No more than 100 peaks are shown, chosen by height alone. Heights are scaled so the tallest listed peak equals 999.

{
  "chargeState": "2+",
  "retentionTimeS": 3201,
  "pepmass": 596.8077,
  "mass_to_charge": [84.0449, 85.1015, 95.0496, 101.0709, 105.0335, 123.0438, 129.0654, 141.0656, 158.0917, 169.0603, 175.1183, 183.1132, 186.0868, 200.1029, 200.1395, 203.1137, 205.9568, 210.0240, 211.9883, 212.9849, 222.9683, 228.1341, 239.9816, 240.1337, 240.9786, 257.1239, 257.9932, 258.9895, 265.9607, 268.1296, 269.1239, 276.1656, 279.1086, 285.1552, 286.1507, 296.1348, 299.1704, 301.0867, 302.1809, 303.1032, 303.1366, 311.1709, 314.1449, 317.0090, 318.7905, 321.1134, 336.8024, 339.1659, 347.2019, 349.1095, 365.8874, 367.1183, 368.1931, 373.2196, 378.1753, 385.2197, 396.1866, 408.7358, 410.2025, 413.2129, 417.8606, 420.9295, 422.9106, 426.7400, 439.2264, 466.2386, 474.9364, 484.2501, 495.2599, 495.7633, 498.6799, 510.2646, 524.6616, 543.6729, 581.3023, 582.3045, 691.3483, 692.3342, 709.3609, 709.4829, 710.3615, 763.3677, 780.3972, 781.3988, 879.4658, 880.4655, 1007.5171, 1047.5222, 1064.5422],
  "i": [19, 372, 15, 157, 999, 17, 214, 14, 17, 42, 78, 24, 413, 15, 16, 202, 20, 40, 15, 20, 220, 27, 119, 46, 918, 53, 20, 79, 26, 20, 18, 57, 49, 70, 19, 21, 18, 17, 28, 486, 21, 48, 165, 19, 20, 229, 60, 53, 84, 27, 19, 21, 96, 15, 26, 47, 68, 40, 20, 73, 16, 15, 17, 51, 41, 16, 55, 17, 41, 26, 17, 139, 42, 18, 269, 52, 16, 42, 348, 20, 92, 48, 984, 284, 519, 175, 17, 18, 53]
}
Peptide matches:
* GAGQVAQAYATR (confidence 99%)
Formula: C50H81N17O17; Intensity explained: 50%; Bond coverage: 10 of 11; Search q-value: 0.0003; Observed mass: 1191.601 Da
Peak identities: 84.04: imm(Q-NH3), 101.07: a2, 129.07: b2, 158.09: a3, 175.12: y1, 186.09: b3, 200.10: int. AQ, 200.14: int. QV-CO, 228.13: int. QV, 257.12: int. AGQ, 276.17: y2, 285.16: int. GQV, 286.15: a4, 296.13: b4-H2O, 299.17: int. QVA, 314.14: b4, 347.20: y3, 385.22: a5, 396.19: b5-NH3, 413.21: b5, 466.24: b6-H2O, 484.25: b6, 495.26: y9-H2O++, 495.76: y9-H2O++ M+1, 510.26: y4, 581.30: y5, 582.30: y5 M+1, 691.35: y6-H2O, 692.33: y6-NH3, 709.36: y6, 710.36: y6 M+1, 763.37: y7-NH3, 780.40: y7, 781.40: y7 M+1, 879.47: y8, 880.47: y8 M+1, 1007.52: y9, 1047.52: y10-NH3, 1064.54: y10

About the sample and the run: Species listed for the study: Leishmania tarentolae and Trypanosoma cruzi strain CL Brener. The proteins underwent trypsin digestion. For these measurements the instrument was Q Exactive.